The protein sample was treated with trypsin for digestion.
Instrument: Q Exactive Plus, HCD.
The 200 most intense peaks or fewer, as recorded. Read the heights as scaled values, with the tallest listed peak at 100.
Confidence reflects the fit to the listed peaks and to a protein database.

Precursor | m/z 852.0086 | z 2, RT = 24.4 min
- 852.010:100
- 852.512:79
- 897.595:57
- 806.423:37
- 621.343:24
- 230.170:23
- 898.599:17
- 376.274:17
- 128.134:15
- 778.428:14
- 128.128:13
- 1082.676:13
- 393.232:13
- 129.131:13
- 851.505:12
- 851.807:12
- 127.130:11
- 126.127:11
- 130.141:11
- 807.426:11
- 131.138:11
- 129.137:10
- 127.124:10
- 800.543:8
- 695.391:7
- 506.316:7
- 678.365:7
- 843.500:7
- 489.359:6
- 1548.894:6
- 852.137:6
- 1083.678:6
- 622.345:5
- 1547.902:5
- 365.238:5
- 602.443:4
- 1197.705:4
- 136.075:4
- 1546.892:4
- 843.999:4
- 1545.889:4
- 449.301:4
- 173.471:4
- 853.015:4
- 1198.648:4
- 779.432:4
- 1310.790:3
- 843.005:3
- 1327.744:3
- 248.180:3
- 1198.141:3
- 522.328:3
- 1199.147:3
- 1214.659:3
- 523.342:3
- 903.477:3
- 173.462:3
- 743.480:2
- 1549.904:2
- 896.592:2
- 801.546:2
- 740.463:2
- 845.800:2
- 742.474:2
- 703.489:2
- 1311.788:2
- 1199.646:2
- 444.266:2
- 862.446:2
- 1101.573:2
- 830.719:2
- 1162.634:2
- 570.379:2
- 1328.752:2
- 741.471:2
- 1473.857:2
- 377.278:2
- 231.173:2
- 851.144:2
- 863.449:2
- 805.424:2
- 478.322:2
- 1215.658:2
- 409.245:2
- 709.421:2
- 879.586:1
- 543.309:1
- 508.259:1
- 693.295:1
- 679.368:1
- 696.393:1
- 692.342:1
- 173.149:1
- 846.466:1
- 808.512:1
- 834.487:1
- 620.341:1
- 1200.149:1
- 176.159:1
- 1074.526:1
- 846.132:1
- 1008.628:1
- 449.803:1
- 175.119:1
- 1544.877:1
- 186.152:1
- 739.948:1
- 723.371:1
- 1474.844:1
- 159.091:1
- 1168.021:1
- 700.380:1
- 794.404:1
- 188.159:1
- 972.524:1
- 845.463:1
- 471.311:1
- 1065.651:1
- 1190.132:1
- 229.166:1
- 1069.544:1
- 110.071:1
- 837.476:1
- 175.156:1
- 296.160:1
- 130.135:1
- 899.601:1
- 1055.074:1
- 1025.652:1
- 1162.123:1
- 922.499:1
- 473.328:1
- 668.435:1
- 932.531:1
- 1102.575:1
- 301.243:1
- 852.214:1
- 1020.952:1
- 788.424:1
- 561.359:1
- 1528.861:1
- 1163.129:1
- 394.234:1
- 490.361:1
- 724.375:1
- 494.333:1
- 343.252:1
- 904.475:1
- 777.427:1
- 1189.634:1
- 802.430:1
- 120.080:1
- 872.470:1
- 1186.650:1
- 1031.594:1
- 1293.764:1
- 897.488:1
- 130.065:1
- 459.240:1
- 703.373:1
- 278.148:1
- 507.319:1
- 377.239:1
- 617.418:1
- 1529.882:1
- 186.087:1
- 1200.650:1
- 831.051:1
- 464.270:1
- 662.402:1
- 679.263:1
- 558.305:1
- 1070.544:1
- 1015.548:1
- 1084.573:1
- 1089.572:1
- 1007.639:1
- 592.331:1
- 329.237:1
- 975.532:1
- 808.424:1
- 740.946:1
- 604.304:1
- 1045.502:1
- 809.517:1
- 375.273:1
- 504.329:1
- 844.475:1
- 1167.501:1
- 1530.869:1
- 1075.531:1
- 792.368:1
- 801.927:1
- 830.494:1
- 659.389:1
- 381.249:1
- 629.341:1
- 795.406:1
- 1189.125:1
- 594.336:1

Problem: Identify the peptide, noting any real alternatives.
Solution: [TMT6plex]-YIDGQPPTLIK[TMT6plex]
Certainty: 0.99

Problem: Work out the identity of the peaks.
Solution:
y1: 376.274
y2: 489.359
y3: 602.443
y4: 703.489
y5: 800.543
y6: 897.595
y6^2: 449.301
y7: 1025.652
y8: 1082.676
y9: 1197.705
y10: 1310.790
b1: 393.232
b2: 506.316
b3: 621.343
b4: 678.365
b5: 806.423
b6: 903.477
b8: 1101.573
b9: 1214.659
b10: 1327.744
y6-H2O: 879.586
y7-H2O: 1007.639
y7-NH3: 1008.628
y7-H2O^2: 504.329
y8-NH3: 1065.651
y10-NH3: 1293.764
a1: 365.238
a2: 478.322
a5: 778.428
prec-H2O^2: 843.005
prec-NH3^2: 843.500
prec^2: 852.010
int(GQ): 186.087
int(PPT-H2O): 278.148
int(PPT): 296.160
int(PPTL): 409.245
int(PPTLI): 522.328
Y immonium: 136.075
cleaved tag: 230.170
tag reporter: 126.127
tag reporter: 127.124
tag reporter: 127.130
tag reporter: 128.128
tag reporter: 128.134
tag reporter: 129.131
tag reporter: 129.137
tag reporter: 130.135
tag reporter: 130.141
tag reporter: 131.138
cleaved tag isotope: 231.173
y1 isotope: 377.278
b1 isotope: 394.234
y6^2 isotope: 449.803
y2 isotope: 490.361
b2 isotope: 507.319
b3 isotope: 622.345
b4 isotope: 679.368
a5 isotope: 779.432
y5 isotope: 801.546
b5 isotope: 807.426
b5 2nd isotope: 808.424
prec-NH3^2 isotope: 843.999
prec^2 isotope: 852.512
prec^2 2nd isotope: 853.015
y6 isotope: 898.599
y6 2nd isotope: 899.601
b6 isotope: 904.475
y8 isotope: 1083.678
b8 isotope: 1102.575
b9 isotope: 1215.658
y10 isotope: 1311.788
b10 isotope: 1328.752

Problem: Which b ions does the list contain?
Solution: b1, b2, b3, b4, b5, b6, b8, b9 and b10.

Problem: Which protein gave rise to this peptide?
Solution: Amidohydrolase-related domain-containing protein (CTHT_0019320, G0S318, Chaetomium thermophilum), residues 112 to 122.

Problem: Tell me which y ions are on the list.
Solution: y1, y2, y3, y4, y5, y6, y7, y8, y9 and y10.